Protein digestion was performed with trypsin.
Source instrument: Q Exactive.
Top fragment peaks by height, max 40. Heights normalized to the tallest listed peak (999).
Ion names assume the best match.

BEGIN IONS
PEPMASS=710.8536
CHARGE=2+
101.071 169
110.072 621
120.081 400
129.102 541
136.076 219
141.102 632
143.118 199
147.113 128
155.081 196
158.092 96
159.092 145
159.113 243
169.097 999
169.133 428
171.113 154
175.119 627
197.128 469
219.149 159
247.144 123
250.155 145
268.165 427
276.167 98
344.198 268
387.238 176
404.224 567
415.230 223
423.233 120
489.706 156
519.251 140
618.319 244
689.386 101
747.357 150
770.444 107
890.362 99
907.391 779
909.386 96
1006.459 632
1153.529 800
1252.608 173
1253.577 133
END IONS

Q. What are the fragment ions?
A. y1 (175.119), y3 (404.224), y4 (519.251), y5 (618.319), y6 (747.357), y7 (907.391), y8 (1006.459), y9 (1153.529), b2 (169.097), b3 (268.165), b4 (415.230), y1-NH3 (158.092), y7-NH3 (890.362), b3-H2O (250.155), a2 (141.102), a4 (387.238), int(PV-CO) (169.133), int(PV) (197.128), int(VF-CO) (219.149), int(VF) (247.144), int(PVF) (344.198), imm. Q (101.071), imm. F (120.081)

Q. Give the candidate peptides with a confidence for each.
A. APVFVC[Carbamidomethyl]EVDTQR (probable)